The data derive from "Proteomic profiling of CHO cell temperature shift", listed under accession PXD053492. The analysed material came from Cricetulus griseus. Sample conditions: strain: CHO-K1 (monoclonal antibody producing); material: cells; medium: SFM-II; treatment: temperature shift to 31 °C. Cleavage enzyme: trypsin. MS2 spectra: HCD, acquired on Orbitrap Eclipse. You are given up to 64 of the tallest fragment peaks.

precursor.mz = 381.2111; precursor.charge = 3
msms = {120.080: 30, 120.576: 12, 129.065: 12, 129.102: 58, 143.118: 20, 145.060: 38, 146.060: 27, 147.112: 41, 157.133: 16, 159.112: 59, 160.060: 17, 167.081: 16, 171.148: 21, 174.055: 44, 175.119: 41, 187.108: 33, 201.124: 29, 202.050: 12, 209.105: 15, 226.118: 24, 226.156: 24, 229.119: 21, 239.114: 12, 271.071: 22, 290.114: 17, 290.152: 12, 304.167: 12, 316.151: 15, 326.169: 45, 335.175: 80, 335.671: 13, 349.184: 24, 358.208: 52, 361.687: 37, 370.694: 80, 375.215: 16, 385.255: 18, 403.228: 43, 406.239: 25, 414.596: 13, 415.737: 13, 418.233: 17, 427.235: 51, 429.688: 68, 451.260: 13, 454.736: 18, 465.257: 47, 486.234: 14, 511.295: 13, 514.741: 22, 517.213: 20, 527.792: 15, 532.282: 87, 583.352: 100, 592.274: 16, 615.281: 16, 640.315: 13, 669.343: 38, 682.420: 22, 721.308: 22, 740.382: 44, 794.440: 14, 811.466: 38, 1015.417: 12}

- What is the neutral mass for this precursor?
  1140.611 Da = 3 × (m/z − 1.00728).

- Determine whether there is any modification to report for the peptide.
  None.

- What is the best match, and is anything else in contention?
  SGSVEVPKPNK (99%)

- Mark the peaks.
  y1-H2O: 129.10
b2: 145.06
y1: 147.11
y3: 358.21
y7++: 406.24
y10++: 527.79
y5: 583.35
y6: 682.42
y7-NH3: 794.44
y7: 811.47

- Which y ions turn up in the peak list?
  y1, y3, y5, y6, y7 and y10.

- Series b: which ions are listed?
  b2.